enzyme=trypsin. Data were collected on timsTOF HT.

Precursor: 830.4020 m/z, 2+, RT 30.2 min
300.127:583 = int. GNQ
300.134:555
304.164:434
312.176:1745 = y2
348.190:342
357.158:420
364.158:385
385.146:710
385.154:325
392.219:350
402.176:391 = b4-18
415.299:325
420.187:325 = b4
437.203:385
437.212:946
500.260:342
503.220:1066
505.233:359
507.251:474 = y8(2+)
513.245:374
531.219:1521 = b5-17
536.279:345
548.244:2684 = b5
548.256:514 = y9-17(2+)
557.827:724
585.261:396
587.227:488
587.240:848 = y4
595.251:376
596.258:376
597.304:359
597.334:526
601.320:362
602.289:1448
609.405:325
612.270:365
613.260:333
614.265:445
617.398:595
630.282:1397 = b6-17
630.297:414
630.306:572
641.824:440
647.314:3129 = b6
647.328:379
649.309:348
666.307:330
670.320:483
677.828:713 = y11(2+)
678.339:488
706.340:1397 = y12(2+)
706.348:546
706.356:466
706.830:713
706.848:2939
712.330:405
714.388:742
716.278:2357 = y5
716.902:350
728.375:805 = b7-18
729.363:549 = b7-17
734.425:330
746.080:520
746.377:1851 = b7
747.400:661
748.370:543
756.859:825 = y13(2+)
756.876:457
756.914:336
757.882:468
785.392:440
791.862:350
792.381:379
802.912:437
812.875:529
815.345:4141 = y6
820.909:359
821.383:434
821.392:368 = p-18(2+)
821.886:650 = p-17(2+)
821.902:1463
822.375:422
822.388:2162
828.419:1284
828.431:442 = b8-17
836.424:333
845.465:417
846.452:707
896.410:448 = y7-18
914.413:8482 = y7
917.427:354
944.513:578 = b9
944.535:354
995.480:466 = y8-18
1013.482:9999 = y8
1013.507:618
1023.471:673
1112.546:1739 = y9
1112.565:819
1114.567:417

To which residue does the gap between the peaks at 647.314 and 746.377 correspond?
Observed difference: 99.063. Matching residue: valine (V). Residue mass: 99.068.

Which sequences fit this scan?
- FTGNQVVVVEC[Carbamidomethyl]DHR, confident

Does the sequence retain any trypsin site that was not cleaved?
None.

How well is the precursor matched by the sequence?
Calculated m/z: 830.3990; error: +3.6 ppm.

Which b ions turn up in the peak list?
b4, b5, b6, b7 and b9.

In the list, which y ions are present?
y2, y4, y5, y6, y7, y8, y9, y11, y12 and y13.